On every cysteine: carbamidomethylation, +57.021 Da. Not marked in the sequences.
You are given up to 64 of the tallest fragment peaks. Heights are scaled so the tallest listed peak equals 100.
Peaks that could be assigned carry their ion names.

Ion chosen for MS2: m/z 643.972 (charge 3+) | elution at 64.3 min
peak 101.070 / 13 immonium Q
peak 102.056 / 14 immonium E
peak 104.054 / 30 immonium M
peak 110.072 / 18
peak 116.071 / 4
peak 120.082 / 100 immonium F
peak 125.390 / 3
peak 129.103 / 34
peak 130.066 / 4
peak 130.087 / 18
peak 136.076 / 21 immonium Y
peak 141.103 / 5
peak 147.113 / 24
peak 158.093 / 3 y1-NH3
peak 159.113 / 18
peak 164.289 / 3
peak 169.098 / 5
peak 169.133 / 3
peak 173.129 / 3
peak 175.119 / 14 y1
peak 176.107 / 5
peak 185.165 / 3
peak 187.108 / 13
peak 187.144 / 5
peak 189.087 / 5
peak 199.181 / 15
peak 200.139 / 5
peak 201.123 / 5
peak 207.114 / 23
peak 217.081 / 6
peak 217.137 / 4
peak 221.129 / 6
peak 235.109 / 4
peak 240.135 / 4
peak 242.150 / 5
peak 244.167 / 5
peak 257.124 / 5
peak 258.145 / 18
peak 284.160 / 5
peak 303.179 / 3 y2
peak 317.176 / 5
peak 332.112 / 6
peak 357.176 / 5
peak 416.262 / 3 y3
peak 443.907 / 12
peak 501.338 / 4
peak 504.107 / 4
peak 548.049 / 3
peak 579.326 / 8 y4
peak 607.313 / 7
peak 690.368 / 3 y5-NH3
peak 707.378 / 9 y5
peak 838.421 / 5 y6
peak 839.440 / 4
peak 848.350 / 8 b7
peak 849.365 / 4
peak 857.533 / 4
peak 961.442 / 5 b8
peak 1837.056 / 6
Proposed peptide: DDFNRAELMMQYLQR
Confidence: high
Modifications: none
Chemical formula: C82H128N24O26S2
Monoisotopic mass: 1928.8873 Da
Bonds covered: 8 of 14
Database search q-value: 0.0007
From protein: Uncharacterized protein (HMPREF9195_02108, A0AA87NQF4)

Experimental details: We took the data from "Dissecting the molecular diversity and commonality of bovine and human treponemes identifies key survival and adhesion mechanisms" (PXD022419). Conditions of this sample: material: cell pellet. Proteins were subjected to digestion with trypsin. MS/MS acquired on Q Exactive.